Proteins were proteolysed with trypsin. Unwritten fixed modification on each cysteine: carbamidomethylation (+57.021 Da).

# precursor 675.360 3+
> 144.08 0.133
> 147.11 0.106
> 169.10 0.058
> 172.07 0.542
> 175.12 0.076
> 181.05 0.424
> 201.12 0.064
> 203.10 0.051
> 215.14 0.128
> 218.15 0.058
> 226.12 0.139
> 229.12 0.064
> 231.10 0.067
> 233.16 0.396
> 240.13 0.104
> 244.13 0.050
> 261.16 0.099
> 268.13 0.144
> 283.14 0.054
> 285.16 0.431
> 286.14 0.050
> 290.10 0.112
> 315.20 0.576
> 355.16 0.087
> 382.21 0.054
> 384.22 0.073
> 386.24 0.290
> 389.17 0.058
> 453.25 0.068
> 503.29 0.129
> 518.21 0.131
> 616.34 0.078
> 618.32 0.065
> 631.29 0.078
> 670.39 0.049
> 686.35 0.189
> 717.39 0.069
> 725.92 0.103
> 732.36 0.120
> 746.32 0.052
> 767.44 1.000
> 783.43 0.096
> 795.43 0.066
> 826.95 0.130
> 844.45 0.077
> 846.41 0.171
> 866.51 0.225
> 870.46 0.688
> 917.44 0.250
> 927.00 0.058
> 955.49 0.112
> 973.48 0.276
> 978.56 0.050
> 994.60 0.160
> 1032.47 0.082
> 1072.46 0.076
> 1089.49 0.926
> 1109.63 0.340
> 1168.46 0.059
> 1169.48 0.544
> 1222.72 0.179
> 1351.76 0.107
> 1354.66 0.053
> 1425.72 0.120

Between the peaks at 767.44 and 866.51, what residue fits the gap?
The observed gap, 99.07, agrees with the residue mass of valine (V), 99.07.

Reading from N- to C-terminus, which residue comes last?
K = lysine.

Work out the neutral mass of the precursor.
M = (m/z − 1.00728) × 3 = 2023.058 Da.

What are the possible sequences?
NGISSDVEIDKVPNAVAPAK
Reliability: confident

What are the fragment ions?
144.08 is a2, 147.11 is y1, 169.10 is int. AP, 172.07 is b2, 201.12 is y2-NH3, 218.15 is y2, 229.12 is int. VE, 240.13 is int. APA, 244.13 is int. DK, 268.13 is b3-NH3, 283.14 is int. PNA, 285.16 is b3, 290.10 is int. SSD, 315.20 is y3, 355.16 is b4-NH3, 382.21 is int. VPNA, 384.22 is y8++, 386.24 is y4, 389.17 is int. SSDV, 453.25 is int. PNAVA, 670.39 is y7, 725.92 is y14++, 767.44 is y8, 783.43 is y15++, 826.95 is y16++, 866.51 is y9, 870.46 is y17++, 927.00 is y18++, 994.60 is y10, 1109.63 is y11, 1222.72 is y12, 1351.76 is y13